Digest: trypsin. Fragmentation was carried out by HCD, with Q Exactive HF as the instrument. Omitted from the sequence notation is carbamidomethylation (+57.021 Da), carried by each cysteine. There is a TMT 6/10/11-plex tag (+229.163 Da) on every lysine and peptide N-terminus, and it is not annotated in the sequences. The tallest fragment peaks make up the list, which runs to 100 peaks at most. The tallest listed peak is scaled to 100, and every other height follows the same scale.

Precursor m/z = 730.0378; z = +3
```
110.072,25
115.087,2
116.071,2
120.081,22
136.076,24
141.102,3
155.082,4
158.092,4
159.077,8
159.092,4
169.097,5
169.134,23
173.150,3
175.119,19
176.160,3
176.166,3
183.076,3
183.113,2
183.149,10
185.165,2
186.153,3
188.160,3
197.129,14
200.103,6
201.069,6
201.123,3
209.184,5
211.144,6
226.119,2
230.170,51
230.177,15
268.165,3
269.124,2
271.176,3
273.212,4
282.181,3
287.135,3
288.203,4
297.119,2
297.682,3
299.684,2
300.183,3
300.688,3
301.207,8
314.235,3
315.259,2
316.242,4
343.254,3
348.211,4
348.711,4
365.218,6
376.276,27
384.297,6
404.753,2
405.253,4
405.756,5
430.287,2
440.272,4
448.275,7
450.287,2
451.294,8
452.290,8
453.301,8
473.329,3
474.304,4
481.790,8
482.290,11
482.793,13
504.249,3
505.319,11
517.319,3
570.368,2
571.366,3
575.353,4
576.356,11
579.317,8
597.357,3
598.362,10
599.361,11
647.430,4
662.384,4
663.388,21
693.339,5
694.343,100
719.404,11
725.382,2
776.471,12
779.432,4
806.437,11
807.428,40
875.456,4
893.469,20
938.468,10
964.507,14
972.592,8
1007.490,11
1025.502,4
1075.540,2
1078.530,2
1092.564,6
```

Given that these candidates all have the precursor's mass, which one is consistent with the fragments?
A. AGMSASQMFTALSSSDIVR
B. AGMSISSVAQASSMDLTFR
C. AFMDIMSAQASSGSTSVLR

(C)

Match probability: 0.99
Annotation:
694.34  b4
230.17  cleaved tag
807.43  b5
120.08  F immonium
893.47  y9
175.12  y1
964.51  y10
806.44  y8
719.40  y7
1007.49  b7-H2O
938.47  b6
301.21  b1
579.32  b3
448.28  b2
1092.56  y11
158.09  y1-NH3
288.20  y2
779.43  a5
575.35  y5
662.38  y6
273.21  a1
1025.50  b7
474.30  y4
875.46  y9-H2O
271.18  y2-NH3
287.14  internal-SAQ
1075.54  y11-NH3
269.12  internal-SAQ-H2O
1078.53  b8-H2O